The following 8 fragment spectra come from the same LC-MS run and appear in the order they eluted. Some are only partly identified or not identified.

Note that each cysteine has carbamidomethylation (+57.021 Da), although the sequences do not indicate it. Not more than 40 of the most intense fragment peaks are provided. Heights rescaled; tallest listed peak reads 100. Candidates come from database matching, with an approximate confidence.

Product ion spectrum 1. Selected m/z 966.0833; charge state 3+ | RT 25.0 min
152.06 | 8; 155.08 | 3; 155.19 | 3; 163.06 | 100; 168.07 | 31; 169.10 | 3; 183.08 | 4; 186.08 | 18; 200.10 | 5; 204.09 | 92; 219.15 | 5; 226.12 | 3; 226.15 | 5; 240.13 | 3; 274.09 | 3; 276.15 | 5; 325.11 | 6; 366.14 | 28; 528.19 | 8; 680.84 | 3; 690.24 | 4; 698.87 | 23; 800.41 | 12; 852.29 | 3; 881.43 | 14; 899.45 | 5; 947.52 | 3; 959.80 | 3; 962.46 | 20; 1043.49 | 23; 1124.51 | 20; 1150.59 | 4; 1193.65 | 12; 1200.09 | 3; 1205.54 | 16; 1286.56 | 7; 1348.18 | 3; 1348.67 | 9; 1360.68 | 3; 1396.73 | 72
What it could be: unknown
Neutral mass: 2895.228 Da

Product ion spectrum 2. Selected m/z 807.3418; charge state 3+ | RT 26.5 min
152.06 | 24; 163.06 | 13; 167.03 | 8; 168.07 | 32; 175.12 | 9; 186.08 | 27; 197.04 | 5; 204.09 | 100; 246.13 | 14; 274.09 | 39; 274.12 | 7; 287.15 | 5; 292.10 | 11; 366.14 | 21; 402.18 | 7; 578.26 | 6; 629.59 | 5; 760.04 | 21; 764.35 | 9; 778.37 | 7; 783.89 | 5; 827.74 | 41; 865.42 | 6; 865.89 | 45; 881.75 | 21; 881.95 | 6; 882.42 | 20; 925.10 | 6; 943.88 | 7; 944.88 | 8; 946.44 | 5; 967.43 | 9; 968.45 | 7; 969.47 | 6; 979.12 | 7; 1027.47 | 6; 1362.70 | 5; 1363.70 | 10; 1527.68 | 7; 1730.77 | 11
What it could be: {"CIQANYSLMENGK, glycosylated (about 892 Da of glycan, composition uncertain)": "strong"}
Neutral mass: 2419.004 Da
Interpreted peaks:
204.09  oxonium HexNAc
865.89  Y1++
168.07  oxonium HexNAc-2H2O
186.08  oxonium HexNAc-H2O
366.14  oxonium HexHexNAc
246.13  a2+
1730.77  Y1+
967.43  Y2++
764.35  Y0++
1527.68  Y0+
402.18  b3+
778.37  y7+
274.12  b2+
578.26  y5+

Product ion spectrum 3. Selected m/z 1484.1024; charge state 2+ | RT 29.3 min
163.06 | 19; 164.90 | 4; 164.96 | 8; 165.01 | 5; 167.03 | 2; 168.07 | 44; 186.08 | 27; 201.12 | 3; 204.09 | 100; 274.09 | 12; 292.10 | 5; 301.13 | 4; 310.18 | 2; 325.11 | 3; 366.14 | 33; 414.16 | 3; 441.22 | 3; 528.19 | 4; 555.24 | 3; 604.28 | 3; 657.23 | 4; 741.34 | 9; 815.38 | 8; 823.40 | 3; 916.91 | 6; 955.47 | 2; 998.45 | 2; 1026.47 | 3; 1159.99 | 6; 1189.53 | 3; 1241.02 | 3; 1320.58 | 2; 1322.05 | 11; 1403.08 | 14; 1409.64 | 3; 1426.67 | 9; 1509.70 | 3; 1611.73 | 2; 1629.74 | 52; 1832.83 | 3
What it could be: {"DLNETIHYMYK with an N-glycan of about 1541 Da, composition not settled": "strong"}
Neutral mass: 2966.190 Da
Interpreted peaks:
204.09  oxonium HexNAc
1629.74  Y1+
168.07  oxonium HexNAc-2H2O
366.14  oxonium HexHexNAc
186.08  oxonium HexNAc-H2O
1426.67  Y0+
741.34  y5+
815.38  Y1++
1159.99  Y5++
916.91  Y2++
528.19  oxonium Hex2HexNAc
301.13  HY internal
1832.83  Y2+
604.28  y4+
823.40  b7+
201.12  a2+
555.24  b5-H2O+
441.22  y3+
955.47  y7+
310.18  y2+

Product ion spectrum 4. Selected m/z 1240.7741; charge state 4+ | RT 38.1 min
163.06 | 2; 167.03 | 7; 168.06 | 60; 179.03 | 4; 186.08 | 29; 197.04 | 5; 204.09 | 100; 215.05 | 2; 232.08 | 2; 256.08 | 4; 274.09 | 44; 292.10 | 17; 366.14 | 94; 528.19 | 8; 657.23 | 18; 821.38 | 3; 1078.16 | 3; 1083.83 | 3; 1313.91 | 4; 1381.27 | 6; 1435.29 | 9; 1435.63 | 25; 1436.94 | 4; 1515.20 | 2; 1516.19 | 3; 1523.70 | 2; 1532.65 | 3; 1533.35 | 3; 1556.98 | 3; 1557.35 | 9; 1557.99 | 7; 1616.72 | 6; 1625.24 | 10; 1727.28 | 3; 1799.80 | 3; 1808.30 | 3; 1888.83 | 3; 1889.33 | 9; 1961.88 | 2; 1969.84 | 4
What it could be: no reliable match
Neutral mass: 4959.067 Da

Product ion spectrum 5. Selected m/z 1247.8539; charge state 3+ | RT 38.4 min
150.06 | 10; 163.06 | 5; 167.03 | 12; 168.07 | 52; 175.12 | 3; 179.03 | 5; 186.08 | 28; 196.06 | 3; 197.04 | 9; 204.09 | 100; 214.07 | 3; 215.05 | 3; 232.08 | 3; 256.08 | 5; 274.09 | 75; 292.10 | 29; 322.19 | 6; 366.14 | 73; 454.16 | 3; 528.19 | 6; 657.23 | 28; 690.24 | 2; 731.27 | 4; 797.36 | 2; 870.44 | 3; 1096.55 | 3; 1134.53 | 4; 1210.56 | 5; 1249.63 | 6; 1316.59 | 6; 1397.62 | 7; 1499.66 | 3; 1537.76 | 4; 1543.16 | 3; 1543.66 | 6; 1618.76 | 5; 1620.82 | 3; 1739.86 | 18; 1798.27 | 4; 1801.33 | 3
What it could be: no reliable match
Neutral mass: 3740.540 Da

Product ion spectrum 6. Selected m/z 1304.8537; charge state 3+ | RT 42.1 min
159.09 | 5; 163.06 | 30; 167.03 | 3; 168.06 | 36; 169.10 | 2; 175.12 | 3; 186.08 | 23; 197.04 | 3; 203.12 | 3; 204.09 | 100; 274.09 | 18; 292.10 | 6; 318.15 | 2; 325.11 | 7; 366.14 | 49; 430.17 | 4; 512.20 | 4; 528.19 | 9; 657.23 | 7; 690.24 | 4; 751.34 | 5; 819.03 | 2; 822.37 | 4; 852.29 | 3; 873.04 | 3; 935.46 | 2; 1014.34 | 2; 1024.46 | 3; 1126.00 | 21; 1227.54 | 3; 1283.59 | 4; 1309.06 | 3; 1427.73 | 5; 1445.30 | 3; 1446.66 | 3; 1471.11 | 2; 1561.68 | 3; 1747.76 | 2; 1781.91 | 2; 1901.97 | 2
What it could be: unknown
Neutral mass: 3911.539 Da

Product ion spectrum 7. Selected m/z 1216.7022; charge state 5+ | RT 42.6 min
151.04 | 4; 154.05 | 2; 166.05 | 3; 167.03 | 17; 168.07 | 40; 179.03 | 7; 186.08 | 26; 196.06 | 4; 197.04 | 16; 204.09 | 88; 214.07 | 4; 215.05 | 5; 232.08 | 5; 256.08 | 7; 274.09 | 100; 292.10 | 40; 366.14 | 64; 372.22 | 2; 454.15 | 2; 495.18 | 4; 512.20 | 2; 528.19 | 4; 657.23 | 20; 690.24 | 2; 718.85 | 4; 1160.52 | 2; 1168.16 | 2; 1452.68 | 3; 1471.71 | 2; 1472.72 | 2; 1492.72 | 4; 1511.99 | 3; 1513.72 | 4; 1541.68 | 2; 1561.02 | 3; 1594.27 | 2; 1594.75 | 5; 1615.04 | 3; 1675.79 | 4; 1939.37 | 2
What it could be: unassigned
Neutral mass: 6078.475 Da

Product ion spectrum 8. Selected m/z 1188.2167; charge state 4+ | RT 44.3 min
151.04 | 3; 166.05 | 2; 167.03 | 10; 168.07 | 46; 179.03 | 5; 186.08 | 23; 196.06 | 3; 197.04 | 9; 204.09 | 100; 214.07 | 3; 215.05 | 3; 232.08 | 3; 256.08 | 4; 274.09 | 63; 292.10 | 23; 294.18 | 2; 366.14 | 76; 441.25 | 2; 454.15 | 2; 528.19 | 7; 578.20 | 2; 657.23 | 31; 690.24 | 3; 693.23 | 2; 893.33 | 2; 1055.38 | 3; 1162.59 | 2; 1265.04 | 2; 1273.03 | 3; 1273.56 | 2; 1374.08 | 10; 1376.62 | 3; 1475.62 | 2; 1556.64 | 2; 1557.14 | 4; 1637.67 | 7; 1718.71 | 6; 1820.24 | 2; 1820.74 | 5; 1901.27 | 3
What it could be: no reliable match
Neutral mass: 4748.838 Da

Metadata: Proteolytic enzyme: trypsin. Ions fragmented via HCD.